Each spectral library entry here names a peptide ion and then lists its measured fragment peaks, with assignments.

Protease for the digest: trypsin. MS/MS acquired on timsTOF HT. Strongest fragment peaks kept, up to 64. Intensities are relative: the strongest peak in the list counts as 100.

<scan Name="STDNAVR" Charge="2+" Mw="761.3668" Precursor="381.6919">
<mz>230.078 248.163 256.091 274.182 274.192 275.189 304.110 328.194 328.201 332.671 345.222 355.164 400.184 425.213 442.243 444.173 448.244 459.269 460.253 470.237 531.275 535.275 539.256 556.277 556.291 557.267 574.294 575.282 579.283 585.264 632.288 641.301 649.312 650.301 657.324 657.342 675.343 685.326 744.366</mz>
<abundance>2 1 1 1 2 1 1 1 1 1 7 3 1 2 9 3 2 45 3 2 2 5 3 1 2 10 100 2 1 2 7 2 4 3 4 1 15 4 1</abundance>
<ann>"internal-DN" "" "" "" "y2" "" "b3" "" "y3-NH3" "" "y3" "" "internal-DNAV" "" "y4-NH3" "" "" "y4" "" "" "" "" "" "y5-H2O" "" "y5-NH3" "y5" "" "" "" "" "" "" "" "y6-H2O" "" "y6" "" ""</ann>
</scan>
Match probability: 0.99

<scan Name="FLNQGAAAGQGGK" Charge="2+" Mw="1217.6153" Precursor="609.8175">
<mz>233.166 261.159 300.153 375.203 392.232 446.231 446.239 462.707 463.216 486.231 503.261 505.264 517.268 527.771 588.310 601.312 601.806 632.323 659.353 716.369 716.379 726.395 773.394 827.401 844.421 844.435 923.438 940.431 941.453 958.437 958.475 958.485 1081.509 1117.534 1129.509 1217.576 1218.514</mz>
<abundance>7 14 8 13 20 10 20 10 13 9 12 7 17 10 60 26 10 8 17 100 21 18 7 26 28 18 43 23 19 7 88 20 11 9 13 13 9</abundance>
<ann>"a2" "b2" "" "b3" "" "" "y5" "" "" "b4-NH3" "b4" "" "y6" "y12-NH3++" "y7" "" "" "" "y8" "y9" "" "" "b8" "y10-NH3" "y10" "" "" "" "b10-NH3" "" "b10" "" "" "" "" "" ""</ann>
</scan>
Match probability: 0.99

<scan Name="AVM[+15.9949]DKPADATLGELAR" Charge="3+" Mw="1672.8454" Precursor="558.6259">
<mz>359.238 394.205 488.286 516.317 522.942 531.729 545.306 561.265 570.296 622.343 648.350 658.393 671.319 674.292 678.860 747.421 752.377 758.438 765.369 771.378 802.363 817.376 828.344 843.379 846.369 915.420 955.417 972.426 980.440 998.467 1016.469 1017.531 1020.508 1050.541 1099.561 1113.598 1117.575 1244.648 1504.770</mz>
<abundance>7 7 18 6 6 6 100 6 6 8 15 55 16 11 6 7 27 25 6 9 10 6 6 8 6 19 6 17 5 36 21 5 7 12 8 7 42 12 22</abundance>
<ann>"y3" "" "y4" "" "" "" "y5" "b5" "" "" "" "y6" "" "" "y13++" "" "y14++" "" "" "" "" "" "" "" "" "b9" "" "" "" "b10-H2O" "b10" "" "" "" "" "y11" "" "" ""</ann>
</scan>
Match probability: 0.99

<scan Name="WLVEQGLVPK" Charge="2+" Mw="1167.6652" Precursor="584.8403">
<mz>255.148 272.175 283.145 300.168 300.172 343.230 343.239 400.221 428.221 482.266 499.295 511.261 513.341 527.285 562.335 576.332 581.320 598.357 626.352 640.366 641.401 696.335 697.347 722.406 741.445 752.431 770.443 809.415 826.448 852.489 868.500 869.509 908.481 925.520 930.453 954.472 982.590 1168.674</mz>
<abundance>13 36 4 6 13 5 4 4 6 6 5 4 14 22 4 20 5 5 12 4 16 4 6 5 4 7 47 4 8 7 7 100 8 7 4 4 21 14</abundance>
<ann>"" "a2" "" "" "b2" "y3" "" "" "" "" "" "" "y5" "" "" "prec-NH3++" "" "" "" "" "y6" "b6-NH3" "" "" "" "y7-H2O" "y7" "b7-NH3" "b7" "y8-NH3" "" "y8" "b8-NH3" "b8" "" "" "y9" "prec"</ann>
</scan>
Match probability: 0.99